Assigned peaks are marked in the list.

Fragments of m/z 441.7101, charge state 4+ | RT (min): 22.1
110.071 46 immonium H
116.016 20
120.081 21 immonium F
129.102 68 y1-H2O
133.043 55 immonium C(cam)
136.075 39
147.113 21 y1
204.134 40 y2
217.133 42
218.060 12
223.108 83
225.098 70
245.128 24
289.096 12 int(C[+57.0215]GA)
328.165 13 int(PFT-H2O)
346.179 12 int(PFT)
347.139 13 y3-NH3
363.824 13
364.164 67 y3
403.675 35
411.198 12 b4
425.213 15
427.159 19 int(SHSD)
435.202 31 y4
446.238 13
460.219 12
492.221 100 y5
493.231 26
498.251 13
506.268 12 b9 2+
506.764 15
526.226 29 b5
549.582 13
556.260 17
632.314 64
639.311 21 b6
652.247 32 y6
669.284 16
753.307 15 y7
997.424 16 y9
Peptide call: VSHSDLKPFTC[+57.0215]GAC[+57.0215]GK - very strong
Modified residues: carbamidomethylation on C11 and carbamidomethylation on C14; Chemical formula: C74H118N22O24S2; Calculated mass: 1762.8131 Da; Neutral mass: 1762.811 Da; Residues whose order the peaks leave open: V1-S4, P8-F9

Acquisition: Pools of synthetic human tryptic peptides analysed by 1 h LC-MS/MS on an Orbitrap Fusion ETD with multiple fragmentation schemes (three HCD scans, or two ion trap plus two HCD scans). Recorded for this sample: run type: standard. Ions fragmented via HCD. Sample: chemically synthesised peptides.